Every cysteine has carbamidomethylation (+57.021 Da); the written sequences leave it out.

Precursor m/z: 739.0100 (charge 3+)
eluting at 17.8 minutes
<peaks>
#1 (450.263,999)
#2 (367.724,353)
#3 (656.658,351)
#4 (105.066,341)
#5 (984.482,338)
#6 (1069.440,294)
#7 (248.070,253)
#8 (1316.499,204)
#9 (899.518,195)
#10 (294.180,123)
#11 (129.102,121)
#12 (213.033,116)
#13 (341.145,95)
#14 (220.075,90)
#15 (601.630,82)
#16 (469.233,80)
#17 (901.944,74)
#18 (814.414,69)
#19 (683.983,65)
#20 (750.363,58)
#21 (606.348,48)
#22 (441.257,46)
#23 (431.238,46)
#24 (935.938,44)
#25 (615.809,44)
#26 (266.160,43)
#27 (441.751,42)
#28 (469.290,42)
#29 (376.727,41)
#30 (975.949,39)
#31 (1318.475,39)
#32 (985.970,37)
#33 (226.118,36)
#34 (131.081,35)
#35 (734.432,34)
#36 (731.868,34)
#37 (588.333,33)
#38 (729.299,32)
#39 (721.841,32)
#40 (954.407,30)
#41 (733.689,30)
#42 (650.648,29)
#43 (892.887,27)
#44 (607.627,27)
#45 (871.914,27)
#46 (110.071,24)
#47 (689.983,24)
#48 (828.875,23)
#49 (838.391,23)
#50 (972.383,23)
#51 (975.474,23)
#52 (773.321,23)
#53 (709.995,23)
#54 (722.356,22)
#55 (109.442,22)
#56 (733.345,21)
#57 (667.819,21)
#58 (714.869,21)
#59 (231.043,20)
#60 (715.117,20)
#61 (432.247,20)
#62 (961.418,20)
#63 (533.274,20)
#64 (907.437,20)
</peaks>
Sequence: SCPGADKGPDTDDPRSKHKF (99%)
Mods: only the fixed ones
Formula: C92H143N29O33S
Calculated monoisotopic mass: 2214.0124 Da
Mass error: -1.9 ppm
Explained intensity: 66%
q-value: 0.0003
Source protein: Protein kinase C alpha type (PRKCA, P17252)
Position in protein: 85-104
Taxon: Homo sapiens
Precursor neutral mass: 2214.008 Da
Order taken from the database: P9-D10, T11-D13, P14-K17, K19-F20
Fragment matches: 110.071 -> H immonium | 220.075 -> a2 | 226.118 -> int. PGA | 248.070 -> b2 | 266.160 -> int. KH | 294.180 -> y2 | 341.145 -> int. PGAD | 431.238 -> y3 | 441.257 -> y7-H2O 2+ | 441.751 -> y7-NH3 2+ | 450.263 -> y7 2+ | 606.348 -> int. PRSKH | 615.809 -> y10 2+ | 656.658 -> y18 3+ | 709.995 -> y19 3+ | 721.841 -> y12 2+ | 733.345 -> precursor-NH3 3+ | 750.363 -> y13 2+ | 773.321 -> b8 | 814.414 -> y14 2+ | 871.914 -> y15 2+ | 892.887 -> b17 2+ | 899.518 -> y7 | 907.437 -> y16 2+ | 935.938 -> y17 2+ | 961.418 -> b18 2+ | 975.474 -> y18-H2O 2+ | 975.949 -> y18-NH3 2+ | 984.482 -> y18 2+ | 1069.440 -> b11-NH3 | 1316.499 -> b13

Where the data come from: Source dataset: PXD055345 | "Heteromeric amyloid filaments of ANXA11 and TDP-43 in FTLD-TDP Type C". Taxonomy: Homo sapiens. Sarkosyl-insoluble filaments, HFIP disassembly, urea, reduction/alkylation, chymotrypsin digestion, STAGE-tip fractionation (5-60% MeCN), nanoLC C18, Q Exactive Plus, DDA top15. Sample details: material: prefrontal cortex, sarkosyl-insoluble filament extract; clinical group: FTLD-TDP type C; extract: sarkosyl-insoluble, chymotrypsin digest; fraction: 2. Proteolysis was carried out with chymotrypsin. Spectra were acquired by HCD fragmentation; the instrument was Q Exactive Plus.